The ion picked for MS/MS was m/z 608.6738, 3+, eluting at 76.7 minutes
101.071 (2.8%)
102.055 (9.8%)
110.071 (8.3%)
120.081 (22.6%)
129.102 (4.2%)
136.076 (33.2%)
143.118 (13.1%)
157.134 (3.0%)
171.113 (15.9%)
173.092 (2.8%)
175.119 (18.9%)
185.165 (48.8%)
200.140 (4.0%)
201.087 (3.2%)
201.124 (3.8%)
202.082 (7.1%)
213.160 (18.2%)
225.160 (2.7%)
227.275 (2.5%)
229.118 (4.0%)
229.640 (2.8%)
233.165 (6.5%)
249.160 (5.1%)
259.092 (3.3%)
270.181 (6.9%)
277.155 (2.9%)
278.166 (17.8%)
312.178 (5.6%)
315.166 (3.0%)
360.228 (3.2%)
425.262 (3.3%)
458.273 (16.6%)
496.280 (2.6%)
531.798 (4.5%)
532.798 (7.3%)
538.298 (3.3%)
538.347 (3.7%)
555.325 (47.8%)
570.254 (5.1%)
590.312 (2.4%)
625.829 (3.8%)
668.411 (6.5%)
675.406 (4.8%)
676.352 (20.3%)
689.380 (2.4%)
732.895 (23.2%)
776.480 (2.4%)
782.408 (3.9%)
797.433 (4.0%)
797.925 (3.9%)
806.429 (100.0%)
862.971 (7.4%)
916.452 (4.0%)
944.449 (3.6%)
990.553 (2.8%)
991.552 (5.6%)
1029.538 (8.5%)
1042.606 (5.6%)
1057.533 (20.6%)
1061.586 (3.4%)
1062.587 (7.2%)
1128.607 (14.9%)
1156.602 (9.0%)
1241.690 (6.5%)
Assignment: VIFLTADAFGVLPPVSR plus a sodium ion in place of a proton (+21.982 Da), site not determined, probability 0.90
Neutral mass: 1823.000 Da
Explained peaks: {"175.119": "y1", "458.273": "y4", "229.640": "y4^2", "555.325": "y5", "278.166": "y5^2", "668.411": "y6", "1042.606": "y10", "590.312": "y11^2", "625.829": "y12^2", "676.352": "y13^2", "732.895": "y14^2", "806.429": "y15^2", "862.971": "y16^2", "213.160": "b2", "360.228": "b3", "782.408": "b7", "1057.533": "b10", "1156.602": "b11", "538.298": "y5-17", "185.165": "a2", "1029.538": "a10", "1128.607": "a11", "173.092": "int(TA)", "270.181": "int(GVL)", "120.081": "F immonium"}

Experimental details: The digesting enzyme was trypsin. Peptides were fragmented with HCD.